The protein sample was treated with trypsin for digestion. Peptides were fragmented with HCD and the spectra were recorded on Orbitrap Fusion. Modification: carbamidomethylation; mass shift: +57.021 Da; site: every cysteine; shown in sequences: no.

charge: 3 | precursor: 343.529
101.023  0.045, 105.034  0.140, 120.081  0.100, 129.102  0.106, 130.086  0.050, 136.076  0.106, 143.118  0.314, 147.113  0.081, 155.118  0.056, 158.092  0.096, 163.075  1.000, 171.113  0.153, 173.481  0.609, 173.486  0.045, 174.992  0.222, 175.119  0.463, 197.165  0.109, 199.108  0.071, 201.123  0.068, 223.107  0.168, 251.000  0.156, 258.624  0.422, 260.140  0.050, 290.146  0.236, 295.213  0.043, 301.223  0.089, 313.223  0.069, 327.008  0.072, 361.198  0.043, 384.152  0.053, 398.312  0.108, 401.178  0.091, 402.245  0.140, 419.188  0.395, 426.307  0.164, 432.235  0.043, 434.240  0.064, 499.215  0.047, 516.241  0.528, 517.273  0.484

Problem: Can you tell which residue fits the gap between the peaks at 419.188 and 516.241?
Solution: The gap equals 97.053 and corresponds to proline (P), which has a residue mass of 97.053.

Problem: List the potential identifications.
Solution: KIALSPEDR (near certain)

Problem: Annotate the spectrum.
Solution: y1 = 175.119, y2 = 290.146, y3 = 419.188, y4 = 516.241, y4 2+ = 258.624, b3 = 313.223, b4 = 426.307, y1-NH3 = 158.092, y3-H2O = 401.178, y4-NH3 = 499.215, b3-H2O = 295.213, a4 = 398.312

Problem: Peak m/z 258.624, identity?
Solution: m/z 258.624 is y4 2+: the last 4 residues (PEDR), charge 2+.

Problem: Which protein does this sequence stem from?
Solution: protein-serine/threonine phosphatase (CHLRE_09g410600v5, A8J4N7), residues 281 to 289.

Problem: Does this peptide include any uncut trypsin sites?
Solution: Cleavage did not occur after K1; the total is 1.

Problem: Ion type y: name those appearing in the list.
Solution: y1, y2, y3 and y4.